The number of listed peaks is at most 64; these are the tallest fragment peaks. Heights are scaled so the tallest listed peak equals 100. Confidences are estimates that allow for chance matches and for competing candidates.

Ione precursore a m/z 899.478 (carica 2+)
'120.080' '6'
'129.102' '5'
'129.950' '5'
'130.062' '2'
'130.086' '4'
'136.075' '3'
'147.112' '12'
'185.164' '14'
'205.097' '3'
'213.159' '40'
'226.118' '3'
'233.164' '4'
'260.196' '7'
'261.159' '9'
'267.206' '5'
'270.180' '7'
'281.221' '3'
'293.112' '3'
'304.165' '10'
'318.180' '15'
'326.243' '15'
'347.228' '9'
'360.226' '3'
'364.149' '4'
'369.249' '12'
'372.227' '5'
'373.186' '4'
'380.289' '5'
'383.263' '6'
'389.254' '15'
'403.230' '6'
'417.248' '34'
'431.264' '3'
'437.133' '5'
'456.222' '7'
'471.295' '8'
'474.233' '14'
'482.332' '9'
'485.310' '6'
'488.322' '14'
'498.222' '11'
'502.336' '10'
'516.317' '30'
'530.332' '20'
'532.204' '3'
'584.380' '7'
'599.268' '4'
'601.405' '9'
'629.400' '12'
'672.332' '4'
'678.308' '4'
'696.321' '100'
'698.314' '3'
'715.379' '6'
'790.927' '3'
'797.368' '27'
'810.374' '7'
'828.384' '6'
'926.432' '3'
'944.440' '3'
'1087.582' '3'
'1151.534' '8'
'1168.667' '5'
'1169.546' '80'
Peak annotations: 147.112 (y_1) | 260.196 (y_2) | 347.228 (y_3) | 498.222 (y_4) | 599.268 (y_5) | 696.321 (y_6) | 797.368 (y_7) | 944.440 (y_8) | 1169.546 (y_11) | 213.159 (b_2) | 326.243 (b_3) | 530.332 (b_5) | 629.400 (b_6) | 129.102 (y_1-H2O) | 130.086 (y_1-NH3) | 678.308 (y_6-H2O) | 926.432 (y_8-H2O) | 1151.534 (y_11-H2O) | 185.164 (a_2) | 502.336 (a_5) | 601.405 (a_6) | 205.097 (int(FG)) | 226.118 (int(PGA)) | 233.164 (int(LF-CO)) | 261.159 (int(LF)) | 304.165 (int(FGV)) | 318.180 (int(LFG)) | 360.226 (int(VLF)) | 373.186 (int(PGAF)) | 417.248 (int(VLFG)) | 437.133 (int(PTC(triox)S)) | 474.233 (int(PGAFT)) | 120.080 (immonium F)
Peptide: IVLFGVPGAFTPTC(triox)SIK
Conf.: 70%
Runners-up: IVIFGVPGAFTPTC(triox)SLK, probability 20%
Leucine and isoleucine cannot be told apart here.
Measured neutral mass: 1796.941 Da

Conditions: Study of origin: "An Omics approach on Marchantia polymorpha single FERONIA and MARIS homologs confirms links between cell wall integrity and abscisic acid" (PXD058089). Sample organism: Marchantia polymorpha. Conditions of this sample: run type: fraction series; material: thallus with rhizoids; pooled conditions: Tak-1, Tak-2, Mpfer-1, Mpmri-1; extract: strong cation exchange fractionation; fraction: SCX fraction 7. Cleavage enzyme: trypsin. The peptide ions were fragmented by HCD; the mass spectrometer was Q Exactive Plus.